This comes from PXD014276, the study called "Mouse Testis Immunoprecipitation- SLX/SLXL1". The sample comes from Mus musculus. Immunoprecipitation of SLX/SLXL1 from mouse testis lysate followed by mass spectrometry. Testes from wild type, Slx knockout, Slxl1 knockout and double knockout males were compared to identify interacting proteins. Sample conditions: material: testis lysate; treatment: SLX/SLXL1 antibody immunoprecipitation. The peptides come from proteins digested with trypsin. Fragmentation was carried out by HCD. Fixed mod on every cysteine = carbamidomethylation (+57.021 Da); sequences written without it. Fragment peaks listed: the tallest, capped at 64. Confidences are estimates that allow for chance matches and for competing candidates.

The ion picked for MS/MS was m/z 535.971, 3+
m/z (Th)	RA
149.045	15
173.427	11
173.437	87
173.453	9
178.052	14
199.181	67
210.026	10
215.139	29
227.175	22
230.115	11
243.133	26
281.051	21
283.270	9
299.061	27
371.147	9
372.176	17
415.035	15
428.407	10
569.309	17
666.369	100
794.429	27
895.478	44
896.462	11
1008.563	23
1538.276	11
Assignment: LILEELTQPSHLGR (prob. 0.90)
Elemental formula: C71H120N20O22; Calculated monoisotopic mass: 1604.8886 Da; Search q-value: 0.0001; Source protein: Coiled-coil domain-containing protein 18 (Ccdc18, Q640L5); Measured neutral mass: 1604.891 Da; Order taken from the database: L3-E5, S10-R14
Fragment annotation:
199.181  a2
215.139  LT internal
227.175  b2
230.115  TQ internal
243.133  LE internal
372.176  LEE internal
569.309  y5
666.369  y6
794.429  y7
895.478  y8
1008.563  y9